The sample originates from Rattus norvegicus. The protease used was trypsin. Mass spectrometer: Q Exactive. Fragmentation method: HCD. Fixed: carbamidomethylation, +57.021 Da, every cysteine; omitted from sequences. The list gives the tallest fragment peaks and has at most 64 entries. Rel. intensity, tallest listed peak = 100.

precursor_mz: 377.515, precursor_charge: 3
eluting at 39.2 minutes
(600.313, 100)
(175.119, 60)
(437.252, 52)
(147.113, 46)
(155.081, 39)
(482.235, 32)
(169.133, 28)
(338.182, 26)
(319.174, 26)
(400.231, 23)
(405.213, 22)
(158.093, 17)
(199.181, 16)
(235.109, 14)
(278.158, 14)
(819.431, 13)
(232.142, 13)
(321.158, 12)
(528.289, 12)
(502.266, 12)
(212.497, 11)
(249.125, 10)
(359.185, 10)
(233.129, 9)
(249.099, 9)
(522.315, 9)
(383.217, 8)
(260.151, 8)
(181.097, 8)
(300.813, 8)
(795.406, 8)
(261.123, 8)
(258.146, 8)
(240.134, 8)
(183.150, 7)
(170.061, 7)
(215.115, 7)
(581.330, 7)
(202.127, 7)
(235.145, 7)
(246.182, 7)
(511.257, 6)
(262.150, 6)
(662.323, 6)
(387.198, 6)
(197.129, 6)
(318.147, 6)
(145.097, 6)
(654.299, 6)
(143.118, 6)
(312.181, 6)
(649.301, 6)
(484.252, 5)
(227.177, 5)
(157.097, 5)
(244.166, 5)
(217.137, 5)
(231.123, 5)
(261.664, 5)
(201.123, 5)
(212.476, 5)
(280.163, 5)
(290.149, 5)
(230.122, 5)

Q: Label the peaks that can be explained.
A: {"y1": 175.12, "y2": 232.14, "y3": 319.17, "y4": 482.24, "b2": 258.15, "b3": 405.21, "b4": 502.27, "b5": 649.30, "y1-NH3": 158.09, "y2-NH3": 215.12, "y6-CH4SO": 662.32, "b2-H2O": 240.13, "b4-H2O": 484.25}

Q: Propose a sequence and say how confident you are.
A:
1. KEFPM(+15.99)YSGR (0.99)

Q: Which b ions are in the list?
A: b2, b3, b4 and b5.